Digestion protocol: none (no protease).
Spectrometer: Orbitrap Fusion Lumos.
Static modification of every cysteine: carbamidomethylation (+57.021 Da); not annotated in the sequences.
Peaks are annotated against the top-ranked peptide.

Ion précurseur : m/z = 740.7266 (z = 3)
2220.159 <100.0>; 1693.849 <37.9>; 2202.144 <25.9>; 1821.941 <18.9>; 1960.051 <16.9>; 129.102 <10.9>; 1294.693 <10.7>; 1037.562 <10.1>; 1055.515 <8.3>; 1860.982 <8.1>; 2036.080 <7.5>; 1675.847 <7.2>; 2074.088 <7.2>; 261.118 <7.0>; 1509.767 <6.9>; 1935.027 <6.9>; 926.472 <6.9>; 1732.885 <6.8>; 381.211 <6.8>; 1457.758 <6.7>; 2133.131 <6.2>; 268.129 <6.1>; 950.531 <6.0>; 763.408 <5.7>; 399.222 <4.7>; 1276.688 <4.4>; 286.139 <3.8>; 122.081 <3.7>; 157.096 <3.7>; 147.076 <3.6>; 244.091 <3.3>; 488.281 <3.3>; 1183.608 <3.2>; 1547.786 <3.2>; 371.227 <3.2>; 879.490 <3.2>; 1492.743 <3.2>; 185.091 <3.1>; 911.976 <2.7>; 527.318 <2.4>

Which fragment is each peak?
{"147.076": "y1", "261.118": "y2", "488.281": "y4", "763.408": "y6", "926.472": "y7", "1055.515": "y8", "1183.608": "y9", "1509.767": "y13", "1693.849": "y15", "1821.941": "y16", "1935.027": "y17", "2036.080": "y18", "2133.131": "y19", "185.091": "b2", "286.139": "b3", "399.222": "b4", "527.318": "b5", "879.490": "b9", "950.531": "b10", "1037.562": "b11", "1294.693": "b13", "1457.758": "b14", "1732.885": "b16", "1860.982": "b17", "1960.051": "b18", "2074.088": "b19", "244.091": "y2-NH3", "1492.743": "y13-NH3", "1675.847": "y15-H2O", "268.129": "b3-H2O", "381.211": "b4-H2O", "1276.688": "b13-H2O", "157.096": "a2", "371.227": "a4", "2220.159": "prec"}

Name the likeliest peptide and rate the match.
SPTIKPSPAASKEYFQKVNQ
Confidence: near certain, 99%

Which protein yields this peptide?
Thioredoxin-dependent peroxide reductase, mitochondrial (PRDX3, P30048, Homo sapiens), residues 237 to 256.